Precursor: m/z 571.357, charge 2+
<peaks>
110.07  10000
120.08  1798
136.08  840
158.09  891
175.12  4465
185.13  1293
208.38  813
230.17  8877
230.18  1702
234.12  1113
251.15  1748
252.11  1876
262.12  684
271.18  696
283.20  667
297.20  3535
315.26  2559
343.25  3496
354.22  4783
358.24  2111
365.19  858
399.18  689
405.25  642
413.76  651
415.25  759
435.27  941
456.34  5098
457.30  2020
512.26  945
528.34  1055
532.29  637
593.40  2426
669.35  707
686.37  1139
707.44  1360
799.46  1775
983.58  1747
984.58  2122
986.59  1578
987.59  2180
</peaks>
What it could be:
  [TMT6plex]-IIHNFIR (firm)
PTMs: a TMT 6/10/11-plex tag on the N-terminus
Intensity explained: 72%
Organism: Homo sapiens
Order taken from the database: F5-I6
Fragment ions:
- y1, 175.12
- y3, 435.27
- y5, 686.37
- y6, 799.46
- b1, 343.25
- b2, 456.34
- b3, 593.40
- b4, 707.44
- b4++, 354.22
- y1-NH3, 158.09
- y2-NH3, 271.18
- y4-NH3, 532.29
- y5-NH3, 669.35
- a1, 315.26
- internal NF-CO, 234.12
- internal IH, 251.15
- internal HN, 252.11
- internal NF, 262.12
- internal IHN, 365.19
- internal HNF, 399.18
- internal IHNF, 512.26
- Imm-H, 110.07
- Imm-F, 120.08
- tag ion, 230.17

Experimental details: Derived from Homo sapiens. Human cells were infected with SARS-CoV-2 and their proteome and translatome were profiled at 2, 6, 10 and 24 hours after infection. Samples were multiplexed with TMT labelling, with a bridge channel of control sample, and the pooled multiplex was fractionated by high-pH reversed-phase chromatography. Recorded for this sample: run type: fraction series; material: cells; fraction: 8. Proteins were subjected to digestion with trypsin. Spectra from Q Exactive HF, fragmentation method HCD.